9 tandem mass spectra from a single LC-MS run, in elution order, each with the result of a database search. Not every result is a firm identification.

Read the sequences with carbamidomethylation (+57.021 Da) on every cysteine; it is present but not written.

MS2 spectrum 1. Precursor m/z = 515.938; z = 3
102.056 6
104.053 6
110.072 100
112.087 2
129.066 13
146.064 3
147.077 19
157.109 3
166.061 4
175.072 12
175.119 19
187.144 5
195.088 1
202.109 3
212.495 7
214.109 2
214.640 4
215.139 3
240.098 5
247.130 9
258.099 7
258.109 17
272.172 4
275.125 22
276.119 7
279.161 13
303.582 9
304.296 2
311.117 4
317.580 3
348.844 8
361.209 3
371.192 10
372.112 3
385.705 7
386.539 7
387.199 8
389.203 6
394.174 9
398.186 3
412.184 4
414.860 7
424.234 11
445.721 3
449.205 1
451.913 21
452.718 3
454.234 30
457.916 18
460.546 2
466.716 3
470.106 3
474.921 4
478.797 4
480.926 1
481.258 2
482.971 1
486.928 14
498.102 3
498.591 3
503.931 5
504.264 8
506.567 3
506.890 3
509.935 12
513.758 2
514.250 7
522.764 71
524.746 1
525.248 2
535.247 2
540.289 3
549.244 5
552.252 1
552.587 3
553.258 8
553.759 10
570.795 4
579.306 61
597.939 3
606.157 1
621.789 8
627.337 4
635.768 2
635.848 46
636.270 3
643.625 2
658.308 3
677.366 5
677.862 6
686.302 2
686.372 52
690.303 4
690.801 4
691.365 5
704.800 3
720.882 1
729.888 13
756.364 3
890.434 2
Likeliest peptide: SSTLLHHQSSHRR
Chance of being right: 0.99
Runners-up: none in contention
Calculated mass: 1544.7920 Da
Stretches of unproven order: Q8-R12
Assignments: 175.119 = y1; 385.705 = y6^2+; 454.234 = y7^2+; 522.764 = y8^2+; 579.306 = y9^2+; 635.848 = y10^2+; 424.234 = y10^3+; 686.372 = y11^2+; 457.916 = y11^3+; 729.888 = y12^2+; 486.928 = y12^3+; 175.072 = b2; 276.119 = b3; 389.203 = b4; 157.109 = y1-H2O; 890.434 = y7-NH3; 445.721 = y7-NH3^2+; 513.758 = y8-H2O^2+; 514.250 = y8-NH3^2+; 570.795 = y9-NH3^2+; 627.337 = y10-NH3^2+; 677.366 = y11-H2O^2+; 677.862 = y11-NH3^2+; 720.882 = y12-H2O^2+; 258.109 = b3-H2O; 371.192 = b4-H2O; 147.077 = a2; 361.209 = a4; 509.935 = parent-H2O^3+; 187.144 = TL-CO internal; 215.139 = TL internal; 247.130 = HH-CO internal; 275.125 = HH internal; 110.072 = imm(H); 112.087 = imm(R-NH3)

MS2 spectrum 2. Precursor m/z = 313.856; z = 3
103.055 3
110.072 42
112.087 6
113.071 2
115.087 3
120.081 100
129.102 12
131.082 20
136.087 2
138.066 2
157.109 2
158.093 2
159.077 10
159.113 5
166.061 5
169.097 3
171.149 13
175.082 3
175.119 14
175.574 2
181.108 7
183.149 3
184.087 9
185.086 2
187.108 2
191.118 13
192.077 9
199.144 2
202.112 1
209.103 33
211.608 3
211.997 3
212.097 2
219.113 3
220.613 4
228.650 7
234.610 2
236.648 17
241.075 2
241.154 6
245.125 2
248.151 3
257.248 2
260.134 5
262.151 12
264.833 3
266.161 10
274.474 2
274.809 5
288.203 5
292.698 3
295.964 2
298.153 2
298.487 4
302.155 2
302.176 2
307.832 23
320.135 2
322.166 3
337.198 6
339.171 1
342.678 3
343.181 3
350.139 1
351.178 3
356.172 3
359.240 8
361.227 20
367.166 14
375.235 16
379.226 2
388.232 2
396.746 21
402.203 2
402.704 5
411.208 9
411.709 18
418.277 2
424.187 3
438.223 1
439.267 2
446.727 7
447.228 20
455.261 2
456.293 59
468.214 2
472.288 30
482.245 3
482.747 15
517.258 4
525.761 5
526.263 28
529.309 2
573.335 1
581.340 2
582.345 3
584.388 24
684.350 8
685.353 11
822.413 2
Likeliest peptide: FAHKPAIR
Chance of being right: 0.99
Runners-up: none in contention
Calculated mass: 938.5450 Da
Stretches of unproven order: none
Assignments: 175.119 = y1; 288.203 = y2; 359.240 = y3; 456.293 = y4; 228.650 = y4^2+; 584.388 = y5; 292.698 = y5^2+; 361.227 = y6^2+; 241.154 = y6^3+; 396.746 = y7^2+; 264.833 = y7^3+; 219.113 = b2; 356.172 = b3; 157.109 = y1-H2O; 158.093 = y1-NH3; 439.267 = y4-NH3; 388.232 = y7-NH3^2+; 191.118 = a2; 337.198 = AHK internal; 110.072 = imm(H); 112.087 = imm(R-NH3); 120.081 = imm(F)

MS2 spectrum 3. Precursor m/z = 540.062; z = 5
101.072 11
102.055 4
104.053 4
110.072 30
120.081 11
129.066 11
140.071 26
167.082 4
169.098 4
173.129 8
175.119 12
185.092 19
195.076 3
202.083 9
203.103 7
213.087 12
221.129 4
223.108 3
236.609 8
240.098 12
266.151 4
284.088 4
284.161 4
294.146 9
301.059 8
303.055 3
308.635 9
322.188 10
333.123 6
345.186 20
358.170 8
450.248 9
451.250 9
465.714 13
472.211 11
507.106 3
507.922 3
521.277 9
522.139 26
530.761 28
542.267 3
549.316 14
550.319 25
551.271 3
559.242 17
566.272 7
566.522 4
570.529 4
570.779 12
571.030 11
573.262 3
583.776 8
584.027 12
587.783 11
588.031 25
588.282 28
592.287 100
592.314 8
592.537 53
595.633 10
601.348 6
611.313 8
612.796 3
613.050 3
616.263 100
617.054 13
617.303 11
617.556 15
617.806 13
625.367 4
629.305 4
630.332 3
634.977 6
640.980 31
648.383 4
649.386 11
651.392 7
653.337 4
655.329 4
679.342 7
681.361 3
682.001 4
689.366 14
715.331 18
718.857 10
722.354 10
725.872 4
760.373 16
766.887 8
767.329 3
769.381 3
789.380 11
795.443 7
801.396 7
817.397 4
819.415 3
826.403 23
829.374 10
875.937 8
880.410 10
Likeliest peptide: ETVSNMIHNRPSLASQTNVGSHCR at M+1
Chance of being right: 0.45
Runners-up: ETVSN(+0.98)MIHNRPSLASQTNVGSHCR (confidence 0.25); ETVSNMIHN(+0.98)RPSLASQTNVGSHCR (confidence 0.15)
Assignments (first sequence): 175.119 = y1; 472.211 = y3; 236.609 = y3^2+; 559.242 = y4; 616.263 = y5; 308.635 = y5^2+; 715.331 = y6; 358.170 = y6^2+; 829.374 = y7; 465.714 = y8^2+; 573.262 = y10^2+; 640.980 = y17^3+; 722.354 = y19^3+; 760.373 = y20^3+; 789.380 = y21^3+; 819.415 = b15^2+; 826.403 = y15-H2O^2+; 213.087 = b2-H2O; 766.887 = b14-H2O^2+; 102.055 = a1; 203.103 = a2; 333.123 = SNM internal; 101.072 = imm(Q); 104.053 = imm(M); 110.072 = imm(H)

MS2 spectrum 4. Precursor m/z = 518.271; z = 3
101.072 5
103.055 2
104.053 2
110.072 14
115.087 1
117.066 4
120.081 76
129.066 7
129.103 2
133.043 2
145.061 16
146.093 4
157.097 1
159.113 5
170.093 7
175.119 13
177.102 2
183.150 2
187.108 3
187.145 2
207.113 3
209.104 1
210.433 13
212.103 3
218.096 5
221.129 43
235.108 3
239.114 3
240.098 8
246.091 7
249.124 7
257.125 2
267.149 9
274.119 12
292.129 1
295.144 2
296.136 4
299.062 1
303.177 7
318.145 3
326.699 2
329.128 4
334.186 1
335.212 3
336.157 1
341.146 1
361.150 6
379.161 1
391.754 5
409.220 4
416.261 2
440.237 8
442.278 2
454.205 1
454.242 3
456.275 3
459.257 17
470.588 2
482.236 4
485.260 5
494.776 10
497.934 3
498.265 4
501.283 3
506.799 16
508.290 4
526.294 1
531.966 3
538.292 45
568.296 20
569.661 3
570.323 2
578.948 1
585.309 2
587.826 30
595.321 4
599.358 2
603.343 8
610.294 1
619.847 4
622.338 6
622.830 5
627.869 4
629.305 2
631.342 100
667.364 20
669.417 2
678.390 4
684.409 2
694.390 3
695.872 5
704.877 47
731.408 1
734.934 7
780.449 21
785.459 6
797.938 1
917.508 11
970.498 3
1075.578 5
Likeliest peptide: (+43.01)-TFSVSAHLVQHQR
Chance of being right: 0.99
Runners-up: none in contention
Calculated mass: 1551.7906 Da
Stretches of unproven order: none
Assignments: 175.119 = y1; 303.177 = y2; 440.237 = y3; 568.296 = y4; 667.364 = y5; 334.186 = y5^2+; 780.449 = y6; 917.508 = y7; 459.257 = y7^2+; 494.776 = y8^2+; 1075.578 = y9; 538.292 = y9^2+; 587.826 = y10^2+; 631.342 = y11^2+; 704.877 = y12^2+; 145.061 = b1; 292.129 = b2; 379.161 = b3; 622.338 = y11-H2O^2+; 622.830 = y11-NH3^2+; 695.872 = y12-H2O^2+; 274.119 = b2-H2O; 361.150 = b3-H2O; 117.066 = a1; 159.113 = SV-CO internal; 187.108 = SV internal; 207.113 = FS-CO internal; 209.104 = AH internal; 235.108 = FS internal; 296.136 = SAH internal; 409.220 = SAHL internal; 101.072 = imm(Q); 110.072 = imm(H); 120.081 = imm(F)

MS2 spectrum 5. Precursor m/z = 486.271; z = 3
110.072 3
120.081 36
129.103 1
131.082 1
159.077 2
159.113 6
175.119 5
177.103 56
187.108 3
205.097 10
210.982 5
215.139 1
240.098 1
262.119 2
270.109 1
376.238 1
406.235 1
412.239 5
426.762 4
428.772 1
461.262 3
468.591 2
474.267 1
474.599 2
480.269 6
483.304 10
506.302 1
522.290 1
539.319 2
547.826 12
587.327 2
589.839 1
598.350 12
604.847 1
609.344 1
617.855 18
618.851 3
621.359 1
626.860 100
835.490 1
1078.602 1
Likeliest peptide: GFGTELTLVAHRR
Chance of being right: 0.99
Runners-up: none in contention
Calculated mass: 1455.7946 Da
Stretches of unproven order: G1-F2, L8-V9, A10-R12
Assignments: 175.119 = y1; 539.319 = y4; 376.238 = y6^2+; 426.762 = y7^2+; 483.304 = y8^2+; 547.826 = y9^2+; 598.350 = y10^2+; 626.860 = y11^2+; 205.097 = b2; 262.119 = b3; 522.290 = y4-NH3; 621.359 = y5-NH3; 835.490 = y7-NH3; 589.839 = y10-NH3^2+; 617.855 = y11-H2O^2+; 177.103 = a2; 480.269 = parent-H2O^3+; 131.082 = GT-CO internal; 159.077 = GT internal; 215.139 = LT internal; 110.072 = imm(H); 120.081 = imm(F)

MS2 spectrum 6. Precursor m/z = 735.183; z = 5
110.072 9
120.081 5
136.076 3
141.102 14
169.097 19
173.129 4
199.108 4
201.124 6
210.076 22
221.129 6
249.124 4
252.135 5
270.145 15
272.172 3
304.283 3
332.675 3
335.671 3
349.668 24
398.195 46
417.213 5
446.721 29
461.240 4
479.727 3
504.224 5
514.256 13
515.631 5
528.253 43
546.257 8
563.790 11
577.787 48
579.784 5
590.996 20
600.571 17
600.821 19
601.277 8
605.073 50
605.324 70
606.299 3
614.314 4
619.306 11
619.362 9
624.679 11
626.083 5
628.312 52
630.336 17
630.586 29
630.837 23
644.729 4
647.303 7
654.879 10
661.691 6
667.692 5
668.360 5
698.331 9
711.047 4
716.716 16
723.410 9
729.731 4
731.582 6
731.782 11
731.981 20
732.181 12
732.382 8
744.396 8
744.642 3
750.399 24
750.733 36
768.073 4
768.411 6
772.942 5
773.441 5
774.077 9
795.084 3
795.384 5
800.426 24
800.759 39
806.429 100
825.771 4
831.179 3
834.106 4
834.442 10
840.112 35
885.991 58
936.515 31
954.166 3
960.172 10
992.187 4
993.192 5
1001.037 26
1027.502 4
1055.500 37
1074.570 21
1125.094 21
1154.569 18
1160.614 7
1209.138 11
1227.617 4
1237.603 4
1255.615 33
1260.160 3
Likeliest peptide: MSREPPPPYVTPATFETPEVHAGTGVVGNKPRPR
Chance of being right: 0.99
Runners-up: none in contention
Calculated mass: 3670.8678 Da
Stretches of unproven order: M1-E4, P18-E19, G23-R32, P33-R34
Assignments: 272.172 = y2; 619.362 = y12^2+; 654.879 = y13^2+; 723.410 = y14^2+; 772.942 = y15^2+; 515.631 = y15^3+; 885.991 = y17^2+; 590.996 = y17^3+; 936.515 = y18^2+; 624.679 = y18^3+; 1001.037 = y19^2+; 667.692 = y19^3+; 1074.570 = y20^2+; 716.716 = y20^3+; 1125.094 = y21^2+; 750.399 = y21^3+; 1160.614 = y22^2+; 774.077 = y22^3+; 1209.138 = y23^2+; 806.429 = y23^3+; 840.112 = y24^3+; 992.187 = y28^3+; 504.224 = b4; 601.277 = b5; 698.331 = b6; 349.668 = b6^2+; 795.384 = b7; 398.195 = b7^2+; 446.721 = b8^2+; 1055.500 = b9; 528.253 = b9^2+; 1154.569 = b10; 577.787 = b10^2+; 1255.615 = b11; 628.312 = b11^2+; 1237.603 = b11-H2O; 619.306 = b11-H2O^2+; 1027.502 = a9; 1227.617 = a11; 731.582 = parent-H2O^5+; 731.782 = parent-NH3^5+; 141.102 = PA-CO internal; 169.097 = PA internal; 173.129 = VT-CO internal; 199.108 = TP internal; 201.124 = VT internal; 221.129 = TF-CO internal; 249.124 = TF internal; 252.135 = TPA-H2O internal; 270.145 = TPA internal; 417.213 = PATF internal; 461.240 = PYVT internal; 546.257 = PATFE internal; 647.303 = PATFET internal; 110.072 = imm(H); 120.081 = imm(F); 136.076 = imm(Y); 731.981 = parent-NH3^5+ iso1; 732.181 = parent-NH3^5+ iso2; 732.382 = parent-NH3^5+ iso3; 750.733 = y21^3+ iso1; 773.441 = y15^2+ iso1

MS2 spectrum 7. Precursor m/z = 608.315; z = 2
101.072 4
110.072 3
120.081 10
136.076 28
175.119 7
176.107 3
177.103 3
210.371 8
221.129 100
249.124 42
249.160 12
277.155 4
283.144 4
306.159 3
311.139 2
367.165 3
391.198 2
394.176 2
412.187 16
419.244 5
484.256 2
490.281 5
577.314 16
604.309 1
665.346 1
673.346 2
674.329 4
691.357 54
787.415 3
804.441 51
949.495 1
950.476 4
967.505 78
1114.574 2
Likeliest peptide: TFYLNSALMR
Chance of being right: 0.99
Runners-up: none in contention
Calculated mass: 1214.6118 Da
Stretches of unproven order: none
Assignments: 175.119 = y1; 306.159 = y2; 419.244 = y3; 490.281 = y4; 577.314 = y5; 691.357 = y6; 804.441 = y7; 967.505 = y8; 484.256 = y8^2+; 1114.574 = y9; 249.124 = b2; 412.187 = b3; 673.346 = y6-H2O; 674.329 = y6-NH3; 787.415 = y7-NH3; 949.495 = y8-H2O; 950.476 = y8-NH3; 394.176 = b3-H2O; 221.129 = a2; 249.160 = YL-CO internal; 277.155 = YL internal; 283.144 = FY-CO internal; 311.139 = FY internal; 391.198 = YLN internal; 120.081 = imm(F); 136.076 = imm(Y)

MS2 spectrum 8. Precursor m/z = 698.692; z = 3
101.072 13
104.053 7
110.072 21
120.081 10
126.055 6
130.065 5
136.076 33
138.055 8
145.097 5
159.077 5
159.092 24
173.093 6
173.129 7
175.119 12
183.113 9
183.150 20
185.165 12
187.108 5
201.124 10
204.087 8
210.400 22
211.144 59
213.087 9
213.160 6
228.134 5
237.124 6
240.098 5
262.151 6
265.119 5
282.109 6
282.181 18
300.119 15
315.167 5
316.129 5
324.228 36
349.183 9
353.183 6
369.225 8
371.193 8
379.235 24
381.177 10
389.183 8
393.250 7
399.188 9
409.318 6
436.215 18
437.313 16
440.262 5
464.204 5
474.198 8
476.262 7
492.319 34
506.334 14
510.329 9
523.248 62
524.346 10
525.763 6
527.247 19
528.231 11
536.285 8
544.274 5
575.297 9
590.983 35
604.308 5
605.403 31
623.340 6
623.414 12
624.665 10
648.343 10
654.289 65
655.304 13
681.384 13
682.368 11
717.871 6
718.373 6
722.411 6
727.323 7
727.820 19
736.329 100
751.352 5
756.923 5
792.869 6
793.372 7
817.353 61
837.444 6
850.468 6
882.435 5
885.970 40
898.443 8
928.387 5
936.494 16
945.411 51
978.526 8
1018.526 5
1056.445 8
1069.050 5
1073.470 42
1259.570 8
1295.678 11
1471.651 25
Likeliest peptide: ISVPLIPDSVQQYMSSSSR
Chance of being right: 0.99
Runners-up: none in contention
Calculated mass: 2093.0463 Da
Stretches of unproven order: I1-S2, V3-L5, P7-D8, S9-V10
Assignments: 175.119 = y1; 262.151 = y2; 349.183 = y3; 436.215 = y4; 523.248 = y5; 654.289 = y6; 817.353 = y7; 945.411 = y8; 1073.470 = y9; 1259.570 = y11; 1471.651 = y13; 736.329 = y13^2+; 792.869 = y14^2+; 201.124 = b2; 510.329 = b5; 623.414 = b6; 928.387 = y8-NH3; 464.204 = y8-H2O^2+; 1056.445 = y9-NH3; 528.231 = y9-H2O^2+; 727.323 = y13-H2O^2+; 727.820 = y13-NH3^2+; 183.113 = b2-H2O; 282.181 = b3-H2O; 379.235 = b4-H2O; 492.319 = b5-H2O; 605.403 = b6-H2O; 173.129 = a2; 183.150 = PL-CO internal; 187.108 = SV internal; 211.144 = PL internal; 213.087 = PD internal; 228.134 = VQ internal; 282.109 = PDS-H2O internal; 300.119 = PDS internal; 315.167 = SVQ internal; 324.228 = PLI internal; 399.188 = PDSV internal; 527.247 = PDSVQ internal; 623.340 = PLIPDS internal; 655.304 = PDSVQQ internal; 101.072 = imm(Q); 104.053 = imm(M); 136.076 = imm(Y); 793.372 = y14^2+ iso1

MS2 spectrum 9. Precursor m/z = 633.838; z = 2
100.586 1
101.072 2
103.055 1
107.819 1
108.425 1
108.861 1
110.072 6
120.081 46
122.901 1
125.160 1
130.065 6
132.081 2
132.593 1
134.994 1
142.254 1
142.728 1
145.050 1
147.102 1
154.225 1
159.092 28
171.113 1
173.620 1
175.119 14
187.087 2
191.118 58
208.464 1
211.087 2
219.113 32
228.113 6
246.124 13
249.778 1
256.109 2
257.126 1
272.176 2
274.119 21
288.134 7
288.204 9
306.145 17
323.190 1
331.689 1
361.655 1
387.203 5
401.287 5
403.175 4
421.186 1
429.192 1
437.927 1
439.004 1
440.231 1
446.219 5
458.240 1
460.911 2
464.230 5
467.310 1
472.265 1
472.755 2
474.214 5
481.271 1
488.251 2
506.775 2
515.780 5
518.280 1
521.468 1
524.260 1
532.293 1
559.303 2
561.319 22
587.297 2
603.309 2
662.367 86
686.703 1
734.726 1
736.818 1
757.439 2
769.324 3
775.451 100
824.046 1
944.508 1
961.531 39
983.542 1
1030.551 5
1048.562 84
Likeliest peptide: AFSWLTCLLR
Chance of being right: 0.99
Runners-up: none in contention
Calculated mass: 1265.6591 Da
Stretches of unproven order: A1-F2
Assignments: 175.119 = y1; 288.204 = y2; 401.287 = y3; 561.319 = y4; 662.367 = y5; 331.689 = y5^2+; 775.451 = y6; 961.531 = y7; 481.271 = y7^2+; 1048.562 = y8; 219.113 = b2; 306.145 = b3; 757.439 = y6-H2O; 944.508 = y7-NH3; 472.265 = y7-H2O^2+; 472.755 = y7-NH3^2+; 1030.551 = y8-H2O; 515.780 = y8-H2O^2+; 288.134 = b3-H2O; 474.214 = b4-H2O; 587.297 = b5-H2O; 191.118 = a2; 246.124 = SW-CO internal; 256.109 = SW-H2O internal; 274.119 = SW internal; 387.203 = SWL internal; 403.175 = FSW-H2O internal; 421.186 = FSW internal; 488.251 = SWLT internal; 120.081 = imm(F); 159.092 = imm(W)

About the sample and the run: The biological source of the sample is Homo sapiens. Peptides were produced with trypsin as the protease. Fragmentation = HCD.